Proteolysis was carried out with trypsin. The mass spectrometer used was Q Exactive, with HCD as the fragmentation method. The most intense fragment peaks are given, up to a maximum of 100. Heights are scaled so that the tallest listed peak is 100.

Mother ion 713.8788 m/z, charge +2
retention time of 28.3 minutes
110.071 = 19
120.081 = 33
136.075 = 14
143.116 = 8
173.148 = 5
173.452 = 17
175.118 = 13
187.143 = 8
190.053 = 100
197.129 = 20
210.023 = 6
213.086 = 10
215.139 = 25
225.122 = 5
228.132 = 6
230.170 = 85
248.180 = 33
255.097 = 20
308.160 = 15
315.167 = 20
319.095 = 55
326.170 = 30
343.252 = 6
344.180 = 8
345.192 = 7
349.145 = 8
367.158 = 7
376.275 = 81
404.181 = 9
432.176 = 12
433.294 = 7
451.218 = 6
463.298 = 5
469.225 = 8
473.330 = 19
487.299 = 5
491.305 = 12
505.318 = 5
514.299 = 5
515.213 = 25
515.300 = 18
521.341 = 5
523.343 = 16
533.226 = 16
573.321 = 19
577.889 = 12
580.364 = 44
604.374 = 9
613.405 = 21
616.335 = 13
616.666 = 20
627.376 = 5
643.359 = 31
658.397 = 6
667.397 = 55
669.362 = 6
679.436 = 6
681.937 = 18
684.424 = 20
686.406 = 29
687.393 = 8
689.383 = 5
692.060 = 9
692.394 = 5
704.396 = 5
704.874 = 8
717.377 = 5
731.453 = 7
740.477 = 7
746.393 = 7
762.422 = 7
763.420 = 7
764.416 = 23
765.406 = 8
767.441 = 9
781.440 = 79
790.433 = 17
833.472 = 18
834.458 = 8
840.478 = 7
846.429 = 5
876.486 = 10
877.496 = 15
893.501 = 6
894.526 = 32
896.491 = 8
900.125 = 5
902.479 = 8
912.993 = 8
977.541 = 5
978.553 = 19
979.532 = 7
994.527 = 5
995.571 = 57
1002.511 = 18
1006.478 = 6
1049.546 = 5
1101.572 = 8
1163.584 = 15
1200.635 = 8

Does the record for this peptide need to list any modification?
Yes, the peptide has acetylation on the N-terminus, oxidation on M1 and a TMT 6/10/11-plex tag on K10.

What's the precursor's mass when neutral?
1425.743 Da, the result of (m/z minus 1.00728) times 2.

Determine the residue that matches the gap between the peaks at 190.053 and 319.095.
The peaks are 129.042 apart, matching glutamate (E) with residue mass 129.043.

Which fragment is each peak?
376.275: y1 +K[+229.1629]
523.343: y2 +F
580.364: y3 +G
667.397: y4 +S
781.440: y5 +N
894.526: y6 +L
995.571: y7 +T
190.053: b1 +[+42.0106]-M[+15.9949]
319.095: b2 +E
432.176: b3 +I
533.226: b4 +T
764.416: y5-NH3
877.496: y6-NH3
255.097: b2-CH4SO
469.225: b4-CH4SO
515.213: b4-H2O
404.181: a3
704.874: prec-H2O++
187.143: int(IT-CO)
197.129: int(IT-H2O)
215.139: int(IT)
228.132: int(LN)
315.167: int(LNS)
326.170: int(EIT-H2O)
344.180: int(EIT)
120.081: F immonium
230.170: tag ion

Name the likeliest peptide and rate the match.
1. [+42.0106]-M[+15.9949]EITLNSGFK[+229.1629] | 99%

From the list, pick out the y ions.
y1, y2, y3, y4, y5, y6 and y7.

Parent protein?
Putative NADPH dependent mannose 6-phosphate reductase (Q8LD92), residues 1 to 10; number of other genes with the same peptide: 3.

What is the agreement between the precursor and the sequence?
Theoretical m/z 713.8761; mass error +3.8 ppm.

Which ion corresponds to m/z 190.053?
m/z 190.053, ion b1, the first residue (M), charge 1+.